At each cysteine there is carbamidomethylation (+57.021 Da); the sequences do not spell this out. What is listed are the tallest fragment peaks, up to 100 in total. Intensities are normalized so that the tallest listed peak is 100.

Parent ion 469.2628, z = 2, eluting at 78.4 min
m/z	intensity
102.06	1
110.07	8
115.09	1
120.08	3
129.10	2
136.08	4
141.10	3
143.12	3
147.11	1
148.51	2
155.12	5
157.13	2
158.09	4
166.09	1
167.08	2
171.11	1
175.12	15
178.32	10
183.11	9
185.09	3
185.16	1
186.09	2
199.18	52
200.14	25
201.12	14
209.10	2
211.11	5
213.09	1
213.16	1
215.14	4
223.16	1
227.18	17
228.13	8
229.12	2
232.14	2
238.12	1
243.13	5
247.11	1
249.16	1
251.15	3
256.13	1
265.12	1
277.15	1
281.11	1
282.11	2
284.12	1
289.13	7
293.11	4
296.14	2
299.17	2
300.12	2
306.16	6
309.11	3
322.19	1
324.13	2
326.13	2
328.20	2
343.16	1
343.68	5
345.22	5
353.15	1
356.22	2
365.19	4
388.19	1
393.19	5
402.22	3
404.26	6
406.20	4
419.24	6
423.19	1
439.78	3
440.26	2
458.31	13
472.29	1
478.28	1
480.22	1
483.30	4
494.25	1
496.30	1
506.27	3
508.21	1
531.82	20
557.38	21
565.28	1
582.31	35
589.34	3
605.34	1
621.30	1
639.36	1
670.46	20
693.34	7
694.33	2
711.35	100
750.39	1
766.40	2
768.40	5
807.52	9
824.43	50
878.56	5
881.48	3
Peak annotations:
  175.12 y1 +R
  306.16 y2 +M
  419.24 y3 +L
  582.31 y4 +Y
  711.35 y5 +E
  824.43 y6 +L
  227.18 b2 +IL
  356.22 b3 +E
  158.09 y1-17
  289.13 y2-17
  402.22 y3-17
  565.28 y4-17
  693.34 y5-18
  694.33 y5-17
  199.18 a2
  215.14 int LE-28
  243.13 int LE
  249.16 int YL-28
  265.12 int EY-28
  277.15 int YL
  293.11 int EY
  388.19 int LEY-18
  406.20 int LEY
  102.06 imm(E)
  136.08 imm(Y)
Leading candidate: ILEYLMR [firm]
Mods: none
Elemental formula: C43H72N10O11S
Calculated monoisotopic mass: 936.5103 Da
Precursor mass error: +0.8 ppm
Share of listed intensity explained: 53%
Residues the ladder does not order: none

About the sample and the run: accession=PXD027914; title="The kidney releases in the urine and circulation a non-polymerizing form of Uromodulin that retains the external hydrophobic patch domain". Protease: trypsin. Fragmentation used: HCD.